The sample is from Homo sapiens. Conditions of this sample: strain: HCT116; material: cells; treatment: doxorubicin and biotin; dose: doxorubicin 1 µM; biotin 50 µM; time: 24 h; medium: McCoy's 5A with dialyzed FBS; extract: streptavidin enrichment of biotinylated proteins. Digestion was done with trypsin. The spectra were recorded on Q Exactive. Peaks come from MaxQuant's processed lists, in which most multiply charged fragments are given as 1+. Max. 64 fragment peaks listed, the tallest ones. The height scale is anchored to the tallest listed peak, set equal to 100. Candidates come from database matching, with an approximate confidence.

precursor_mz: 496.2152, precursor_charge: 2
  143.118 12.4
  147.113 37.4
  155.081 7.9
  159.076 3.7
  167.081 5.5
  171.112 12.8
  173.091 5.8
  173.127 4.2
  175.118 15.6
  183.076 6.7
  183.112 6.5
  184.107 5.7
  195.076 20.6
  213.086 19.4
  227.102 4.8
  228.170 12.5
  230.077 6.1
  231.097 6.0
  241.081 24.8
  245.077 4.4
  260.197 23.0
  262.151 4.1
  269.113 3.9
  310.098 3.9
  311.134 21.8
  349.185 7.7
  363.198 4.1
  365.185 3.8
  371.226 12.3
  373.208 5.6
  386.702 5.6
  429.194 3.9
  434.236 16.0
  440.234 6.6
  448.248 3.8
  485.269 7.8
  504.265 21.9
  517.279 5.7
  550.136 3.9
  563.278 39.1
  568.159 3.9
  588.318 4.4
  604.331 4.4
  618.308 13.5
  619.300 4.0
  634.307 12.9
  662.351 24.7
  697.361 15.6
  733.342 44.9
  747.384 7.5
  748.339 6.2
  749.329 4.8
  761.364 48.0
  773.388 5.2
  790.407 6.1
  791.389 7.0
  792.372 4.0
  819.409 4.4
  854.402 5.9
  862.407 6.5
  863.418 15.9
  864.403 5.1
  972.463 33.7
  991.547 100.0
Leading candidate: EEDNDEIK [98%]
Intensity explained: 23% | Backbone bonds with an ion: 5 of 7 | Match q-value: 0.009 | From protein: Cysteine and histidine-rich domain-containing protein 1 (CHORDC1, Q9UHD1) | Protein's organism: Homo sapiens | Neutral mass: 990.416 Da | Order not shown by the fragments: D5-E6
Fragment matches: 147.11 is y1, 231.10 is a2, 241.08 is b2-H2O, 260.20 is y2, 371.23 is y3-H2O, 504.27 is y4, 618.31 is y5, 733.34 is y6